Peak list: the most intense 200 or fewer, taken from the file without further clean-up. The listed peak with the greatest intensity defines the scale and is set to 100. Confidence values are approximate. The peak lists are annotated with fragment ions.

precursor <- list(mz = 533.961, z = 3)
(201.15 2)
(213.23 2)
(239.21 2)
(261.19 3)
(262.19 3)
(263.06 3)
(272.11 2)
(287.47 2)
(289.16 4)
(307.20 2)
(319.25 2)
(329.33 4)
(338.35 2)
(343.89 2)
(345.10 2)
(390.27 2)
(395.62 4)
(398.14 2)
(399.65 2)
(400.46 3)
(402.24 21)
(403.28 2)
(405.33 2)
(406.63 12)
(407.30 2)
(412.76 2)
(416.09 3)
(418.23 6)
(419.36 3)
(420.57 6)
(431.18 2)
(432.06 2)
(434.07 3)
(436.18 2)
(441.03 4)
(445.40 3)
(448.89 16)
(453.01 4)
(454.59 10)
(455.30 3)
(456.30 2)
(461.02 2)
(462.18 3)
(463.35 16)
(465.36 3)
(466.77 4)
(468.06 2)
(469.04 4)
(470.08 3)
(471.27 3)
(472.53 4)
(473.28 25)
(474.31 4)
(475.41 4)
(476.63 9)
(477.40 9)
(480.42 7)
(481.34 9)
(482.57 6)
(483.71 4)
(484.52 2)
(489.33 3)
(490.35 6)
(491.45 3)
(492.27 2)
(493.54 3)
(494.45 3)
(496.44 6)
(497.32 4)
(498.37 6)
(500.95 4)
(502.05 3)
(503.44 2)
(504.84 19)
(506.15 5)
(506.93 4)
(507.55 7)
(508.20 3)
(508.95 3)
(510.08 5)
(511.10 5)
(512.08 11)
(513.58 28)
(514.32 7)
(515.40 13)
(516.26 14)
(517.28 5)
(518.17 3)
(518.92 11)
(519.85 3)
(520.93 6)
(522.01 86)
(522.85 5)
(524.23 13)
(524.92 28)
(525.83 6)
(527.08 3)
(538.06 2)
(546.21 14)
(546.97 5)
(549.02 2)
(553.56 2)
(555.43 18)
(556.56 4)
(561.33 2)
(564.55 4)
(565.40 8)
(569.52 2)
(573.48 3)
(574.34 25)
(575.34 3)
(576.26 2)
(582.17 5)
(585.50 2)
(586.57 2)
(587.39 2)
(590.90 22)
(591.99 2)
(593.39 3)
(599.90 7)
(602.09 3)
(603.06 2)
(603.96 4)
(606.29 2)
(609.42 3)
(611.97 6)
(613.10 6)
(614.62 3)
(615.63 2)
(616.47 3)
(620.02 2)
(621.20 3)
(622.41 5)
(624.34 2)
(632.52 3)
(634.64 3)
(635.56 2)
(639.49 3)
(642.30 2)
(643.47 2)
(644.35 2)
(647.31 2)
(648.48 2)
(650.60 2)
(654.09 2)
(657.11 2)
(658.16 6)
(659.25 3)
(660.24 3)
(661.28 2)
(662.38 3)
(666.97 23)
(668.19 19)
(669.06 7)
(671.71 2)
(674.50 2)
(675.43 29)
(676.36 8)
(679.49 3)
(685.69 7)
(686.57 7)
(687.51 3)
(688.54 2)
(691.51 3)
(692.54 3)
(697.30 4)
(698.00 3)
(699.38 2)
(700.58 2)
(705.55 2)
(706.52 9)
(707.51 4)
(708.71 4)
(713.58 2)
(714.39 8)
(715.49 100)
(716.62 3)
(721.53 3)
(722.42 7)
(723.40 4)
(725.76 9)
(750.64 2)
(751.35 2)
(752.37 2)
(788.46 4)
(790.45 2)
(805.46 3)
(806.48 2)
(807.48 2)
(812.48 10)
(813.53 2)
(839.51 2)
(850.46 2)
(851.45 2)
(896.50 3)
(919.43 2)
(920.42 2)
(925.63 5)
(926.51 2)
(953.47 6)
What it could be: unidentified
Observed mass: 1598.861 Da

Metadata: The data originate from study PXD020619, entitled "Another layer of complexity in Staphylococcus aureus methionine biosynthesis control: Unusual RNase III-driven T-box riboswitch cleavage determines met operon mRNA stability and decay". The sample was obtained from Staphylococcus aureus subsp. aureus str. Newman. The sample: strain: Newman; material: cells; medium: chemically defined medium without methionine; treatment: methionine addition after methionine deprivation; dose: 10 mM methionine; time: 60 min after methionine addition; method: Orbitrap Elite, label-free. Protein digestion was performed with trypsin. Ions fragmented via CID. Low-resolution MS/MS; allow 0.5 m/z on fragment masses.